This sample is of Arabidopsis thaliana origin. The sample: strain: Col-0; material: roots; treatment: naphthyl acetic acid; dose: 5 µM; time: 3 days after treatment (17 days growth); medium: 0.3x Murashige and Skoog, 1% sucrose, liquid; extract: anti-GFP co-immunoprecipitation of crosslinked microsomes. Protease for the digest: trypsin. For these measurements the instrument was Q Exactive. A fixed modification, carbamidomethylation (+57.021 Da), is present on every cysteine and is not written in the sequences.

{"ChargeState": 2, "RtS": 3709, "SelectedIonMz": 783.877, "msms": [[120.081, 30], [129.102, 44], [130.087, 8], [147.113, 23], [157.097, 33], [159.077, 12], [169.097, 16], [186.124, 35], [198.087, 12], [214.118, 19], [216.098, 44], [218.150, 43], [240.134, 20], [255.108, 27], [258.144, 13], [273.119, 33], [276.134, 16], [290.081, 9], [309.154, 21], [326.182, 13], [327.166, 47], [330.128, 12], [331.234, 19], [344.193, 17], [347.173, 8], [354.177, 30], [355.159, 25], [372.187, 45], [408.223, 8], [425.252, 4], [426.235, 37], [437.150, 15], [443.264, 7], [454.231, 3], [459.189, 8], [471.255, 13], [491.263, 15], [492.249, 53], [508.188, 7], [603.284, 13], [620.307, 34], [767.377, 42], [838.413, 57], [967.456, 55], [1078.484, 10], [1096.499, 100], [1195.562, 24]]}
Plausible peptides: {"VGTNVEEAFQ(deam)CIAK": 0.98}
Modifications: deamidation on Q10; Calculated mass: 1565.7396 Da; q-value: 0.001; Protein: Ras-related protein RABG3f (RABG3F, Q9LS94); Protein positions: 161-174; Organism: Arabidopsis thaliana
Ion assignments: 120.081 immonium F | 129.102 a2 | 130.087 y1-NH3 | 147.113 y1 | 157.097 b2 | 159.077 GT internal | 186.124 NV-CO internal | 198.087 TN-H2O internal | 214.118 NV internal | 216.098 TN internal | 218.150 y2 | 240.134 b3-H2O | 255.108 GTN-H2O internal | 258.144 b3 | 273.119 GTN internal | 290.081 Q(deam)C internal | 330.128 EEA internal | 331.234 y3 | 344.193 a4 | 354.177 b4-H2O | 355.159 b4-NH3 | 372.187 b4 | 437.150 FQ(deam)C internal | 443.264 a5 | 454.231 b5-NH3 | 471.255 b5 | 491.263 y4 | 508.188 AFQ(deam)C internal | 603.284 y5-NH3 | 620.307 y5 | 767.377 y6 | 838.413 y7 | 967.456 y8 | 1078.484 y9-H2O | 1096.499 y9 | 1195.562 y10